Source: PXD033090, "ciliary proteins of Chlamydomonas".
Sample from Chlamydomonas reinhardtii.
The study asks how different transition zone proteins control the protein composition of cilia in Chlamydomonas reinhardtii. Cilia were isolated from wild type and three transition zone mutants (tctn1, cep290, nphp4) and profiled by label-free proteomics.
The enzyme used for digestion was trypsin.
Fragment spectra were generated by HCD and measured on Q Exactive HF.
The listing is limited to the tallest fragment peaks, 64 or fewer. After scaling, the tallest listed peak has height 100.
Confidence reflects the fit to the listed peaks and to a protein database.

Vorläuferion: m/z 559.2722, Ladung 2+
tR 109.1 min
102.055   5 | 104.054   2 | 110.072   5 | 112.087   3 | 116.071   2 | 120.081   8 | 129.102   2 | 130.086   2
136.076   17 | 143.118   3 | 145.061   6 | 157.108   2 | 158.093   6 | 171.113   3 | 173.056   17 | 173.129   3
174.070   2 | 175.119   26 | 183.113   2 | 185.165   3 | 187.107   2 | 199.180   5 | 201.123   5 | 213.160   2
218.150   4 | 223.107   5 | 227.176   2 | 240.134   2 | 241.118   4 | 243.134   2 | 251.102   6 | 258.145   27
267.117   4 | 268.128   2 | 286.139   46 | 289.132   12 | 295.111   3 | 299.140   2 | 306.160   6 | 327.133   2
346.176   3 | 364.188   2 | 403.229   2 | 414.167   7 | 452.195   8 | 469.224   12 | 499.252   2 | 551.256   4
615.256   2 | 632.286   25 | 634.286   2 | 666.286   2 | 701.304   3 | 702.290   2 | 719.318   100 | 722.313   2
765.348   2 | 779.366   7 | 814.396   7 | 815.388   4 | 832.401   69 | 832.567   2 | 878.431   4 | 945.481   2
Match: DGLLSYYMR, probability 0.99
Molecular formula: C50H76N12O15S | Theoretical neutral mass: 1116.5274 Da | Precursor error: +2.2 ppm | Bonds covered: 7 of 8 | Residues the ladder does not order: D1-G2
Assigned peaks: imm M 104.05, imm R-17 112.09, imm Y 136.08, int(GL-28) 143.12, a2 145.06, y1-18 157.11, y1-17 158.09, int(GL) 171.11, b2 173.06, int(LS-28) 173.13, y1 175.12, int(LS-18) 183.11, int(LL-28) 199.18, int(LS) 201.12, int(SY-28) 223.11, int(LL) 227.18, int(SY) 251.10, a3 258.15, int(YM-28) 267.12, b3-18 268.13, b3 286.14, y2-17 289.13, int(YM) 295.11, int(YY-28) 299.14, y2 306.16, int(YY) 327.13, int(LSY-18) 346.18, int(LSY) 364.19, int(SYY) 414.17, y3-17 452.20, y3 469.22, y4-17 615.26, y4 632.29, y5-18 701.30, y5-17 702.29, y5 719.32, y6-18 814.40, y6 832.40, y7 945.48